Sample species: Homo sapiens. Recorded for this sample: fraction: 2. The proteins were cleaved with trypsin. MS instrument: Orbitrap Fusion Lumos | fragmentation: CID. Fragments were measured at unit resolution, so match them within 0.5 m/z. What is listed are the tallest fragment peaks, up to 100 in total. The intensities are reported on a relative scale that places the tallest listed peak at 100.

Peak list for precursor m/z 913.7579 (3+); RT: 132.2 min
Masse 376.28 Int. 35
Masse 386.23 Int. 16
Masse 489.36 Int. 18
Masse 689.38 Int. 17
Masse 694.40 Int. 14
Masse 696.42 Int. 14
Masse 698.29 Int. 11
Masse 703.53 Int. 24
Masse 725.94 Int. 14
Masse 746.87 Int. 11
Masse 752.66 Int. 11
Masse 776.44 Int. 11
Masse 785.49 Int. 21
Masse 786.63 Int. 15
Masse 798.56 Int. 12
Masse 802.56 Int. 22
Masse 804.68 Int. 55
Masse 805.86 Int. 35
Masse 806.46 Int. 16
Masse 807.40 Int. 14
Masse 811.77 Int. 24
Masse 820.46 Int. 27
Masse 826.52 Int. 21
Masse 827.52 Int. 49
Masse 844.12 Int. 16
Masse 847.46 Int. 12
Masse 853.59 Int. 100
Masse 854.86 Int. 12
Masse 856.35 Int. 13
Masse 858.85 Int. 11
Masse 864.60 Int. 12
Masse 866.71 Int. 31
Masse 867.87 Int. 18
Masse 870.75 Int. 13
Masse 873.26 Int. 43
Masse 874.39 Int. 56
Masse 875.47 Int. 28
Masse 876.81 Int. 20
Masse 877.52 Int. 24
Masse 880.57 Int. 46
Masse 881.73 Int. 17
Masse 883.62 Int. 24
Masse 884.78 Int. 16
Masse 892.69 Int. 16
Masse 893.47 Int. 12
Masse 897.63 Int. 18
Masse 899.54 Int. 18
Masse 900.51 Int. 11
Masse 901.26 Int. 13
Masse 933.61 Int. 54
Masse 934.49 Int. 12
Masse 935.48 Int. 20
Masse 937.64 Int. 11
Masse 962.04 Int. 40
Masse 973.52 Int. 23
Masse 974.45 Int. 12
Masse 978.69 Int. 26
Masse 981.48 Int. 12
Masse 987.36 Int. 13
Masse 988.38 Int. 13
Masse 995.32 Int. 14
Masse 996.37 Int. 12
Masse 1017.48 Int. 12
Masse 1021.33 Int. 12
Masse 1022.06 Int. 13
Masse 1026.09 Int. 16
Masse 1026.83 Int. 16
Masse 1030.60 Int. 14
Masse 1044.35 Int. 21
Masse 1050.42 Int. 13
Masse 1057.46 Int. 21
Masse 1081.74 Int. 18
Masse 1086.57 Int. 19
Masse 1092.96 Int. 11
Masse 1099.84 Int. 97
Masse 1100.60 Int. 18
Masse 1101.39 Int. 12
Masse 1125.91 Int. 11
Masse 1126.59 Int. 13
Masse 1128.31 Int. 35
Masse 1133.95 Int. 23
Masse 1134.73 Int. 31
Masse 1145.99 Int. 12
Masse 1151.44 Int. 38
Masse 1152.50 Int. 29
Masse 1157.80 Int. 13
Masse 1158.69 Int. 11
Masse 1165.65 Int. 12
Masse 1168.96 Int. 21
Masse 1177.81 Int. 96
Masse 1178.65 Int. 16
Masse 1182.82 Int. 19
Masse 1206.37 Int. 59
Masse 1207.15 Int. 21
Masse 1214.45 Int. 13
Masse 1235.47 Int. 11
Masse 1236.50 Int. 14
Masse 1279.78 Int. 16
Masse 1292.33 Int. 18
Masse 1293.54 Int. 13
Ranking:
- [TMT6plex]-M[Oxidation]TEAQEDGQSTSELIGQFGVGFY | 90%
PTMs: a TMT 6/10/11-plex tag on the N-terminus and oxidation on M1
Elemental formula: C116[13C]4H180N27[15N]O43S
Intensity explained: 28%
Bonds covered: 14 of 22
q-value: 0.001
Source protein: Endoplasmin (HSP90B1, P14625)
Residues: 178-200
Species: Homo sapiens
Neutral mass: 2738.252 Da
Termini: one end was not made by the enzyme
Residues whose order the peaks leave open: M1-Q5, G8-Q9, S10-E13
Fragment ions:
* 386.23 = y3
* 689.38 = y6
* 874.39 = y8
* 987.36 = y9
* 806.46 = b5
* 935.48 = b6
* 1050.42 = b7
* 1235.47 = b9
* 820.46 = b13^2
* 933.61 = b15^2
* 962.04 = b16^2
* 1026.09 = b17^2
* 1099.84 = b18^2
* 1128.31 = b19^2
* 1177.81 = b20^2
* 1206.37 = b21^2
* 1279.78 = b22^2
* 875.47 = y8 iso1